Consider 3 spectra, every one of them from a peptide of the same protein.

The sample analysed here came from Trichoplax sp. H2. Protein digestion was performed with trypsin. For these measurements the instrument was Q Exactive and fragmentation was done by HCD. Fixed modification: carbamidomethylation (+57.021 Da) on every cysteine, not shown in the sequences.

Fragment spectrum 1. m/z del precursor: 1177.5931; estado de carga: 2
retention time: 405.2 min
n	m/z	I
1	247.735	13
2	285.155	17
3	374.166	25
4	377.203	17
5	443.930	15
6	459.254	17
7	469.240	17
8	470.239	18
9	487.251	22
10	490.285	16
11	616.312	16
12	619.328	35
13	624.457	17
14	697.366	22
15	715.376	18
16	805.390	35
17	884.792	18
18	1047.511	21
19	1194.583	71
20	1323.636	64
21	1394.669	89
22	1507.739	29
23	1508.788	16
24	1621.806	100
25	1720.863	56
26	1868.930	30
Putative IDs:
#1 TTNGLFVNLAEFELGEELTEK | 99%
Fragment ions: 285.155: NGL internal | 374.166: b4 | 377.203: y3 | 459.254: a5 | 469.240: b5-H2O | 487.251: b5 | 490.285: y4 | 616.312: b6-H2O | 619.328: y5 | 715.376: b7-H2O | 805.390: y7 | 1047.511: y9 | 1194.583: y10 | 1323.636: y11 | 1394.669: y12 | 1507.739: y13 | 1621.806: y14 | 1720.863: y15

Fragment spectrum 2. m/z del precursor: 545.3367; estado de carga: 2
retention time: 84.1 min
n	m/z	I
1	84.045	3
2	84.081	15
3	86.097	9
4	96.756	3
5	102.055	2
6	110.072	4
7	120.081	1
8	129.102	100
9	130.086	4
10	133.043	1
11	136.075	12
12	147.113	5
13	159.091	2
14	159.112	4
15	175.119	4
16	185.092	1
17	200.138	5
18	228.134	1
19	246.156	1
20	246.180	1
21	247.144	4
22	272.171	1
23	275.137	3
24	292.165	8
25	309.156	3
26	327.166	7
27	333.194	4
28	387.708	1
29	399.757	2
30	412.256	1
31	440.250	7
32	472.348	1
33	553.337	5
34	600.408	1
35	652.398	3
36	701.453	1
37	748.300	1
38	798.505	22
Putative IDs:
#1 YKPTQIIVK | 99%
Fragment ions: 84.045: Imm-Q-NH3 | 84.081: Imm-K-NH3 | 86.097: Imm-L/I | 129.102: y1-H2O | 130.086: y1-NH3 | 136.075: Imm-Y | 147.113: y1 | 246.180: y2 | 275.137: b2-NH3 | 292.165: b2 | 309.156: PTQ-H2O internal | 327.166: PTQ internal | 399.757: y7^2 | 440.250: PTQI internal | 472.348: y4 | 553.337: PTQII internal | 600.408: y5 | 652.398: PTQIIV internal | 701.453: y6 | 798.505: y7

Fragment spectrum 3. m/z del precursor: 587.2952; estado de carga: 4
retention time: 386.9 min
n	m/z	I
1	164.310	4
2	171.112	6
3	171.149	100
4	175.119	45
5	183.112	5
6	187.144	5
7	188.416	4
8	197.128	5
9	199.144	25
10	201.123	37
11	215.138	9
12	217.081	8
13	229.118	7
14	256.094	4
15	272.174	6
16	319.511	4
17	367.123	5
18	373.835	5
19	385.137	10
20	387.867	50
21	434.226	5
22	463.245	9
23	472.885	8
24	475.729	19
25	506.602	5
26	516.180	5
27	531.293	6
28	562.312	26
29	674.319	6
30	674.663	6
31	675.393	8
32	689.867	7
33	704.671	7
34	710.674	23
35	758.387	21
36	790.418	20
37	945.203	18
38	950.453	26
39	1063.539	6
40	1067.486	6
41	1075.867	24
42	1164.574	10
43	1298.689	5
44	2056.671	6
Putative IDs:
#1 VVEGSEMVHTLTICDIVCKR | 99%
Fragment ions: 171.149: a2 | 175.119: y1 | 187.144: TL-CO internal | 197.128: TL-H2O internal | 199.144: b2 | 201.123: VE-CO internal | 215.138: TL internal | 217.081: SE internal | 229.118: VE internal | 463.245: y3 | 475.729: y7^2 | 562.312: y4 | 675.393: y5 | 689.867: y11^2 | 758.387: y12^2 | 790.418: y6 | 950.453: y7 | 1063.539: y8 | 1164.574: y9

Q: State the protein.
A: Uncharacterized protein (TRIADDRAFT_59086, B3S4H4, Trichoplax adhaerens).

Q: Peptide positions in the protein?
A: YKPTQIIVK (39-47), TTNGLFVNLAEFELGEELTEK (56-76), VVEGSEMVHTLTICDIVCKR (114-133).

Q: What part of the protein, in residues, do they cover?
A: 50/173 residues (29%).